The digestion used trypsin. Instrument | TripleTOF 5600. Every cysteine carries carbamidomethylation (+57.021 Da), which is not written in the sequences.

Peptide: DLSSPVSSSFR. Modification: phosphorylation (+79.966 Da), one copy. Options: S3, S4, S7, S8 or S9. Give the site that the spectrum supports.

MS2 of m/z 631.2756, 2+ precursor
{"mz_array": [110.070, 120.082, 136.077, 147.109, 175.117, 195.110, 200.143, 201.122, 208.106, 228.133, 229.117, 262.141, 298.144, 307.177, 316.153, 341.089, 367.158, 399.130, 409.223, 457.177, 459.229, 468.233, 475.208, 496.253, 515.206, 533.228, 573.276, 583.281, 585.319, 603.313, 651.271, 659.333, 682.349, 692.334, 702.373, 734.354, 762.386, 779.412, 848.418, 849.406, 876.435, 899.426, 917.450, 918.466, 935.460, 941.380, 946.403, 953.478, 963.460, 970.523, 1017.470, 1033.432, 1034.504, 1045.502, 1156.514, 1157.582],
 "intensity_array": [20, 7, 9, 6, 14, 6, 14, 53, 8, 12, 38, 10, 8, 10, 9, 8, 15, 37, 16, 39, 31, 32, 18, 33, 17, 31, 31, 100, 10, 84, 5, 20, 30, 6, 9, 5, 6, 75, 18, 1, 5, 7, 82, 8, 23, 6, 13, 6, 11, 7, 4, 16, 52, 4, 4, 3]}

The modification is on S4: DLSS(ph)PVSSSFR. Agreement with b3+ at 316.153 and y8+ at 946.403 is found for S4 but not for S3. The site that agrees with y5+ at 583.281, y6+ at 682.349 and y7+ at 779.412 is S4 and not S7. The modification must be on S4, not on S8, to fit y4+ at 496.253, y5+ at 583.281 and y7+ at 779.412.

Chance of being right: 0.99
What each peak is: 120.08 is immonium F, 175.12 is y1+, 201.12 is a2+, 229.12 is b2+, 298.14 is b3-H2O+, 316.15 is b3+, 409.22 is y3+, 468.23 is y9-H3PO4++, 496.25 is y4+, 583.28 is y5+, 682.35 is y6+, 762.39 is y7-NH3+, 779.41 is y7+, 848.42 is y8-H3PO4+, 935.46 is y9-H3PO4+, 946.40 is y8+, 1033.43 is y9+